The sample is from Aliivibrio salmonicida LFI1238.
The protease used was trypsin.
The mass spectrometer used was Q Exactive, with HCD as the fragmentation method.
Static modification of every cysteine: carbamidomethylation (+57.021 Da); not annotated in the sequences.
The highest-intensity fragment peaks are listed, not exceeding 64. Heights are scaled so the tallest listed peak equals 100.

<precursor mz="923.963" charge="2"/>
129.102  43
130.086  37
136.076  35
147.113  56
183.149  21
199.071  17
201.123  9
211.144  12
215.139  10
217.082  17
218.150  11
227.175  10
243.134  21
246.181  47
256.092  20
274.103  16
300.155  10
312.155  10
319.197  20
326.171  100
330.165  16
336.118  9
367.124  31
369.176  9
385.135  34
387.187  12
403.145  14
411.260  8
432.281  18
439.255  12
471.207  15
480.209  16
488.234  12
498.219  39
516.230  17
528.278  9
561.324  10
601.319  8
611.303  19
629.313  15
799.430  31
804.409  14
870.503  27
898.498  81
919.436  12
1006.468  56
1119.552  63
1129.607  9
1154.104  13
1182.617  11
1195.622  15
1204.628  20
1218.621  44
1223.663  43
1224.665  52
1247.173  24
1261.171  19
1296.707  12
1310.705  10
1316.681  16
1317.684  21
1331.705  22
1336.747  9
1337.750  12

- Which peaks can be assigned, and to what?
  129.102 (y1-H2O), 130.086 (y1-NH3), 147.113 (y1), 201.123 (y2-NH3), 218.150 (y2), 256.092 (b3-H2O), 274.103 (b3), 312.155 (int. SEL-H2O), 319.197 (y3), 330.165 (int. SEL), 385.135 (b4-H2O), 387.187 (int. GSEL), 403.145 (b4), 432.281 (y4), 488.234 (a5), 498.219 (b5-H2O), 516.230 (b5), 561.324 (y5), 601.319 (a6), 611.303 (b6-H2O), 629.313 (b6), 804.409 (y7), 919.436 (y8), 1006.468 (y9), 1119.552 (y10), 1218.621 (y11), 1331.705 (y12)

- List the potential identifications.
  1. EGSELLVISDNEELTAK, 90%

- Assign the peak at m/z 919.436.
  Peak m/z 919.436 -> y8: the last 8 residues (DNEELTAK), charge 1+.